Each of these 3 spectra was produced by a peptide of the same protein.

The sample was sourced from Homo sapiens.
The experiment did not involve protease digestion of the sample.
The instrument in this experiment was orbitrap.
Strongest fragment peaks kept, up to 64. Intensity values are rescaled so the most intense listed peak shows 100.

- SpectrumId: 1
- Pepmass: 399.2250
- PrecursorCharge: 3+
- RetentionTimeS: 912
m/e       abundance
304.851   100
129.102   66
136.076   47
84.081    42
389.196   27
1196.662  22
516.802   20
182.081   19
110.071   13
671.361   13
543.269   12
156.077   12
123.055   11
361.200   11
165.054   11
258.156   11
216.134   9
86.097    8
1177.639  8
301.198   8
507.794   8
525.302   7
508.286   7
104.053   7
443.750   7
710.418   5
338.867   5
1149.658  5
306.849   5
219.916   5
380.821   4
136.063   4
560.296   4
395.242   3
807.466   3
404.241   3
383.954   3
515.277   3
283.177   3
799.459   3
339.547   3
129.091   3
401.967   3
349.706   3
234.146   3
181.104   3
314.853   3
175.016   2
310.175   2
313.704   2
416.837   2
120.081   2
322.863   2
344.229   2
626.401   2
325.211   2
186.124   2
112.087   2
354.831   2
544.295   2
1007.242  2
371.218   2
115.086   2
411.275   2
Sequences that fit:
1) RTMPGKKSKY (99%)
Marked peaks: 84.081 (imm(K-NH3)), 104.053 (imm(M)), 112.087 (imm(R-NH3)), 136.076 (imm(Y)), 182.081 (y1), 258.156 (b2), 283.177 (internal PGK), 310.175 (y2), 344.229 (internal KKS), 361.200 (a3), 389.196 (b3), 404.241 (y7^2), 443.750 (b8^2), 507.794 (b9^2), 515.277 (a5), 525.302 (y4), 543.269 (b5), 626.401 (internal PGKKSK), 671.361 (b6), 710.418 (y6), 799.459 (b7), 807.466 (y7)

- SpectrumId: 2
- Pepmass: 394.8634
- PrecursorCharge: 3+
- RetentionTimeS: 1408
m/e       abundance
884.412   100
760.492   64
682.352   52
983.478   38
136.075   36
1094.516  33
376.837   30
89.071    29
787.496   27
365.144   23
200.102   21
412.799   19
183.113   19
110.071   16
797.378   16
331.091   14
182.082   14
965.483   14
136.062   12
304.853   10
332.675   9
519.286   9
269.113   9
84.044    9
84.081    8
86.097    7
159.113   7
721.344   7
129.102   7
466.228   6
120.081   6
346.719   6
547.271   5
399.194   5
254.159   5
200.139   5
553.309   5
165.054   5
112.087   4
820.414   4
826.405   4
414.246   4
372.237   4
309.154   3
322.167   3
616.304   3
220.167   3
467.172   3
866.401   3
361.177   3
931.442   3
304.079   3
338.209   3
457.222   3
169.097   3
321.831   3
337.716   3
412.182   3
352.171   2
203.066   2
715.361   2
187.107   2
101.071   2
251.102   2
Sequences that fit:
1) AQVSDERKSY (99%)
Marked peaks: 84.044 (imm(E-H2O)), 84.081 (imm(K-NH3)), 101.071 (imm(Q)), 112.087 (imm(R-NH3)), 136.075 (imm(Y)), 159.113 (internal VS-CO), 169.097 (internal VS-H2O), 182.082 (y1), 187.107 (internal VS), 200.102 (b2), 203.066 (internal SD), 251.102 (y2-H2O), 269.113 (y2), 332.675 (y5-H2O^2), 372.237 (internal RKS), 399.194 (y6^2), 414.246 (internal ERK), 547.271 (y9-H2O^2), 553.309 (y4), 682.352 (y5), 797.378 (y6), 866.401 (y7-H2O), 884.412 (y7), 983.478 (y8), 1094.516 (y9-NH3)

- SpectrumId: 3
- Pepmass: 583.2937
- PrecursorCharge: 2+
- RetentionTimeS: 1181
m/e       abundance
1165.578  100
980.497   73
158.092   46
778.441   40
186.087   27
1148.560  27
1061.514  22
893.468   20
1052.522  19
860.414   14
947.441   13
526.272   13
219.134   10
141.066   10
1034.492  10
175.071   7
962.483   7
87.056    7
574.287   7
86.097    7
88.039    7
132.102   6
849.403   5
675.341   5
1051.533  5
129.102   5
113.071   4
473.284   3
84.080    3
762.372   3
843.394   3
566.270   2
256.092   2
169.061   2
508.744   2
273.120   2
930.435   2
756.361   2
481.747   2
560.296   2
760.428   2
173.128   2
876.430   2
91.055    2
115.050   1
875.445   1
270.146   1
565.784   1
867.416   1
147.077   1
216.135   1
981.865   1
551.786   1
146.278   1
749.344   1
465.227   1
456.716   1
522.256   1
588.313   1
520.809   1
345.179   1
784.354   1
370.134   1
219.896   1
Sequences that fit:
1) NASDTRSKSSL (99%)
Marked peaks: 84.080 (imm(K-NH3)), 86.097 (imm(L/I)), 87.056 (a1), 88.039 (imm(D)), 132.102 (y1), 147.077 (internal SS-CO), 158.092 (a2), 169.061 (b2-NH3), 175.071 (internal SS), 186.087 (b2), 216.135 (internal SK), 219.134 (y2), 256.092 (b3-NH3), 273.120 (b3), 370.134 (b4-H2O), 465.227 (b9-H2O^2), 473.284 (internal TRSK), 481.747 (y9-H2O^2), 508.744 (b10-H2O^2), 526.272 (y10^2), 574.287 (precursor-H2O^2), 760.428 (y7-H2O), 778.441 (y7), 843.394 (b8-NH3), 860.414 (b8), 893.468 (y8), 930.435 (b9-NH3), 962.483 (y9-H2O), 980.497 (y9), 1034.492 (b10), 1051.533 (y10), 1165.578 (precursor)

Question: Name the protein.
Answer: Replication factor C subunit 1 (RFC1, P35251).

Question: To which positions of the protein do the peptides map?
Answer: AQVSDERKSY (273-282), RTMPGKKSKY (480-489), NASDTRSKSSL (676-686).

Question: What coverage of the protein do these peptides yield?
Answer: Sequence coverage: 31/1148 residues, 3%.